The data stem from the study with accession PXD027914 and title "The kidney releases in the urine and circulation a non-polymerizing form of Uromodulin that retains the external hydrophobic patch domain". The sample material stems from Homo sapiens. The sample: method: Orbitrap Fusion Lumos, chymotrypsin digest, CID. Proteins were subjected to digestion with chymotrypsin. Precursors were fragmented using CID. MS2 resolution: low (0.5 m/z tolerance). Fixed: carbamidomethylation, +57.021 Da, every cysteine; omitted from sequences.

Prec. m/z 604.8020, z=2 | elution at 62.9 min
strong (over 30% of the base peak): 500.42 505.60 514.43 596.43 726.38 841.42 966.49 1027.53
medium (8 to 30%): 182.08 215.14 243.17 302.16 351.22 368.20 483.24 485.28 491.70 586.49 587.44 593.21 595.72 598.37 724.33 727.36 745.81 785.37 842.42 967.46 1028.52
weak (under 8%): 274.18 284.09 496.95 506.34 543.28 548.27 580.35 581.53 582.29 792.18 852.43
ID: LENKIQDWY - near certain, 99%
Modifications: none; Precursor error: +1.7 ppm; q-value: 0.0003
Peak identities:
* 182.08 = y1
* 368.20 = y2
* 483.24 = y3
* 724.33 = y5
* 852.43 = y6
* 966.49 = y7
* 548.27 = y8^2+
* 243.17 = b2
* 485.28 = b4
* 598.37 = b5
* 726.38 = b6
* 841.42 = b7
* 1027.53 = b8
* 514.43 = b8^2+
* 593.21 = y4-H2O
* 580.35 = b5-H2O
* 581.53 = b5-NH3
* 215.14 = a2
* 595.72 = precursor-H2O^2+
* 727.36 = b6 isotope
* 842.42 = b7 isotope
* 967.46 = y7 isotope
* 1028.52 = b8 isotope